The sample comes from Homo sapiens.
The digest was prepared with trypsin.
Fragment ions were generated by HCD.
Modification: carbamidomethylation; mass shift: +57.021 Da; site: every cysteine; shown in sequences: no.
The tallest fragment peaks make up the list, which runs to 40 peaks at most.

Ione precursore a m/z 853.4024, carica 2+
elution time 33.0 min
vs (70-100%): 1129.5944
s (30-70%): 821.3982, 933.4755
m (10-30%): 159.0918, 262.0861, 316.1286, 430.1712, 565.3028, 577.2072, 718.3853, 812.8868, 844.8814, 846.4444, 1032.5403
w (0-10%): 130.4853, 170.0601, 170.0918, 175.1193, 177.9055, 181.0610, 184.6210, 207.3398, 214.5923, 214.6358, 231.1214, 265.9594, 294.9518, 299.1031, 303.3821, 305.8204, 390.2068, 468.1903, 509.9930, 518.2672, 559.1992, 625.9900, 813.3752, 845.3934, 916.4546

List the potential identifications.
WENM(ox)PVSQSLQTNR
Match confidence: very high

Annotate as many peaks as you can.
175.12: y1 | 390.21: y3 | 518.27: y4 | 718.39: y6 | 846.44: y7 | 933.48: y8 | 1032.54: y9 | 1129.59: y10 | 565.30: y10++ | 316.13: b2 | 430.17: b3 | 577.21: b4 | 916.45: y8-NH3 | 559.20: b4-H2O | 821.40: precursor-CH4SO++ | 844.88: precursor-NH3++ | 262.09: int NM(ox) | 159.09: immonium W

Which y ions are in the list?
y1, y3, y4, y6, y7, y8, y9 and y10.

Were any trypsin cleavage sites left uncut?
Zero.

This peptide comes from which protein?
Vacuolar protein-sorting-associated protein 36 (VPS36, Q86VN1), residues 131 to 144.

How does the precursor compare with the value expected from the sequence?
Calculated m/z 853.4018 implies an error of +0.7 ppm.